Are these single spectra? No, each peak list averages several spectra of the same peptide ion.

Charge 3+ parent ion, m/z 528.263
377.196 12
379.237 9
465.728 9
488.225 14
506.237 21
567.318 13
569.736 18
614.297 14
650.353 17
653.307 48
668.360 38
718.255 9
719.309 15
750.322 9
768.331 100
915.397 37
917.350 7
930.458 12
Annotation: y3 +ETK 377.196 | y4 +E 506.237 | y5 +F 653.307 | y6 +D 768.331 | y7 +F 915.397 | b3 +KHL 379.237 | b5 +TS 567.318 | b6 +T 668.360 | b8 +FD 930.458 | b8^2 465.728 | y4-18 488.225 | y6-18 750.322 | y12-17^2 719.309 | b6-18 650.353
Proposed peptide: KHLTSTFDFEETK
Probability correct: 99%
Share of listed intensity explained: 88% | Protein's organism: Zea mays

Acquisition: The sample is from Zea mays. The fragments were produced by CID.